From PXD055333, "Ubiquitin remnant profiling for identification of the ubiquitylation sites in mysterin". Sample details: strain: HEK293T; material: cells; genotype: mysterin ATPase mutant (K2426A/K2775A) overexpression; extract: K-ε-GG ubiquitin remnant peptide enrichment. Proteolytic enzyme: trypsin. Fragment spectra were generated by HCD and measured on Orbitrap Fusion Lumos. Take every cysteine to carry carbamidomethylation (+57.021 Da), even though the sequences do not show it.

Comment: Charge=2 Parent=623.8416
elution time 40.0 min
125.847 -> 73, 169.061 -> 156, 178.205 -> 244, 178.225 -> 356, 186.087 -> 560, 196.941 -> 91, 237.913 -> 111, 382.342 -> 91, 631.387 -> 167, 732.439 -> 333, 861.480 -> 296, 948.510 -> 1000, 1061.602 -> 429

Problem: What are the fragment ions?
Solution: [(631.387, "y4"), (732.439, "y5 +T"), (861.480, "y6 +E"), (948.510, "y7 +S"), (1061.602, "y8 +I"), (186.087, "b2 +GQ"), (169.061, "b2-NH3")]

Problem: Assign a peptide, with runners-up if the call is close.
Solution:
1) GQISETLK(+114.04)TR - 0.99

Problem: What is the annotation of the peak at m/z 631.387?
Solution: At m/z 631.387: y4, corresponding to the last 4 residues (LKTR), charge 1+.

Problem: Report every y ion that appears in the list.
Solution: y4, y5, y6, y7 and y8.

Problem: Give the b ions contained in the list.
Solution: b2.

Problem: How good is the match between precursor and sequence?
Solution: Theory gives m/z 623.8411; the error is then +0.7 ppm.